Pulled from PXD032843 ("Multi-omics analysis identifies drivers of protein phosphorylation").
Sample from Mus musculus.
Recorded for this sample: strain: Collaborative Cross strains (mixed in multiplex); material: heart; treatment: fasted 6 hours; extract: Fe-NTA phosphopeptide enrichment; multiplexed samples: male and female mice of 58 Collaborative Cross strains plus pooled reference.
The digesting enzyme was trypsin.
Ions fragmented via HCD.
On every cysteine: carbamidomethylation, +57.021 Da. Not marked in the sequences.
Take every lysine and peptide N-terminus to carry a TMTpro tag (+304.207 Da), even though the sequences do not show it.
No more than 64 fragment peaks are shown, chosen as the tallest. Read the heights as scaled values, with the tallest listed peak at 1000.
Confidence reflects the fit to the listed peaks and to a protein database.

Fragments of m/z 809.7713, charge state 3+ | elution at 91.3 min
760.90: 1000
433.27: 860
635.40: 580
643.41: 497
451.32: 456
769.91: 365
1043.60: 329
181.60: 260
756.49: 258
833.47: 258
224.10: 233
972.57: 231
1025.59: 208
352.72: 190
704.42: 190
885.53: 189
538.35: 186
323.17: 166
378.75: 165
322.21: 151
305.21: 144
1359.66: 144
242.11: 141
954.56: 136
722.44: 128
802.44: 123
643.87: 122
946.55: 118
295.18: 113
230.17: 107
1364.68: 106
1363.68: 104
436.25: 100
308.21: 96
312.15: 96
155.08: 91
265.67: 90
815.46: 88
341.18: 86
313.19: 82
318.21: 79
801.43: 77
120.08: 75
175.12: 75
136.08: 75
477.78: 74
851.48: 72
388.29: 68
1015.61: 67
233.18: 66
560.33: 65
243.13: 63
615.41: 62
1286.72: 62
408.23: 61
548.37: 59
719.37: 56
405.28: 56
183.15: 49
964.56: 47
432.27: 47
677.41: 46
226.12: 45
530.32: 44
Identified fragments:
451.32,y1 +K
538.35,y2 +S
635.40,y3 +P
318.21,y3²⁺
722.44,y4 +S
851.48,y5 +E
964.56,y6 +L
433.27,b1 +Q
530.32,b2 +P
643.41,b3 +L
756.49,b4 +L
885.53,b5 +E
972.57,b6 +S
1043.60,b7 +A
1364.68,b10 +PGS[Phospho]
704.42,y4-H2O
352.72,y4-H2O²⁺
833.47,y5-H2O
946.55,y6-H2O
1286.72,y10-H3PO4
643.87,y10-H3PO4²⁺
719.37,y11-H2O²⁺
954.56,b6-H2O
1025.59,b7-H2O
405.28,a1
615.41,a3
1015.61,a7
155.08,internal-PG
226.12,internal-APG
243.13,internal-LE
305.21,cleaved tag
Top candidate: QPLLESAPGS[Phospho]VLESPSK
Estimated confidence: 98%
Mods: phosphorylation on S10
Calculated mass: 2426.2955 Da
Mass error: -1.4 ppm
Protein match: Nascent polypeptide-associated complex subunit alpha, muscle-specific form (Naca, P70670)
Protein positions: 1923-1939
Protein's organism: Mus musculus
Observed mass: 2426.292 Da